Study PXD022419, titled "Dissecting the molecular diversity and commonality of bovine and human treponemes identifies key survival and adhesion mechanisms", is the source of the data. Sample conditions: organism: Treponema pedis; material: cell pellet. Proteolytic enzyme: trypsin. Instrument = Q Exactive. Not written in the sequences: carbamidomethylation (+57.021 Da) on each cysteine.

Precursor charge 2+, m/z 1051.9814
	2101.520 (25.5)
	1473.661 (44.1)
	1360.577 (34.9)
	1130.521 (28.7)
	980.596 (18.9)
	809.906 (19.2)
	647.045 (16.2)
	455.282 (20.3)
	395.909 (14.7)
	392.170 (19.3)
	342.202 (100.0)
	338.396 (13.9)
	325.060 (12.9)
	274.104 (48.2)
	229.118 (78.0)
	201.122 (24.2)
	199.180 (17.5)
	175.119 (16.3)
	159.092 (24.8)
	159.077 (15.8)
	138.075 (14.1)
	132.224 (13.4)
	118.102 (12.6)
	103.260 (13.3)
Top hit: TGDLGWLDDEGYLYLCGR
Probability: 90%
Lower-ranked matches: n/a
Molecular formula: C93H135N23O31S | Precursor mass error: +3.2 ppm | Explained intensity: 36% | Source protein: Long-chain-fatty-acid--CoA ligase (TPE_2471, S5ZWY0) | Order not fixed by the main ion series: T1-G2, L4-W6, E10-L15, C16-G17
Matched peaks: 159.077 is b2 | 159.092 is imm W | 175.119 is y1 | 274.104 is b3 | 392.170 is y3 | 1130.521 is y9 | 1360.577 is y11 | 1473.661 is y12